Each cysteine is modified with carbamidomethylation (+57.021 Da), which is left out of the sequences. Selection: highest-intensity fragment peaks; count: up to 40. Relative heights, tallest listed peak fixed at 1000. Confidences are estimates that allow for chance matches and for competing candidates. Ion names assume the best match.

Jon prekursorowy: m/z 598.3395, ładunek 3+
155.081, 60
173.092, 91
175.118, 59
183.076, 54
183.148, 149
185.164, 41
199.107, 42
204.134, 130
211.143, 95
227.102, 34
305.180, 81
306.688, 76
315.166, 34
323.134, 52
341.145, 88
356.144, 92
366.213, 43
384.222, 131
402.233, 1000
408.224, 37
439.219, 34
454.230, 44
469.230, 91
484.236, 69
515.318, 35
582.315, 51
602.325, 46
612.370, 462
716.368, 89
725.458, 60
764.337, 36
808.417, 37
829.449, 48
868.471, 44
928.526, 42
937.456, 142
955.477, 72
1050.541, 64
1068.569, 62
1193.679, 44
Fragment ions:
y2 +GK: 204.134
y3 +T: 305.180
y4 +P: 402.233
y5 +I: 515.318
y6 +P: 612.370
y6++: 306.688
y7 +L: 725.458
y11: 1193.679
b9: 955.477
b10 +L: 1068.569
y4-H2O: 384.222
b2-H2O: 183.076
b4-H2O: 341.145
b5-H2O: 454.230
b6-H2O: 582.315
b8-H2O: 808.417
b9-H2O: 937.456
b9-H2O++: 469.230
b10-H2O: 1050.541
a2: 173.092
internal-LP-CO: 183.148
internal-PT: 199.107
internal-LP: 211.143
internal-PE: 227.102
internal-PEE: 356.144
internal-KPEE: 484.236
Call: EAGTLKPEELLPIPTGK
Posterior probability: 99%
Competing matches: nothing close
Mods: none
Elemental formula: C81H137N19O26
Precursor error: -0.9 ppm
Explained intensity: 83%
Bonds covered: 8 of 16
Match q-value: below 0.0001
Observed mass: 1791.997 Da
Residues whose order the peaks leave open: E1-K6, P7-E9, G16-K17

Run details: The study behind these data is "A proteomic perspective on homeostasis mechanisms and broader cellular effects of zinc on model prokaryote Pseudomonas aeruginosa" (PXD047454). Taxonomy: Pseudomonas aeruginosa PAO1. Experimental condition: material: cells; medium: M9 minimal medium; time: 16 h (mid-log phase). Peptides were generated by digestion with trypsin. The mass spectrometer was Q Exactive.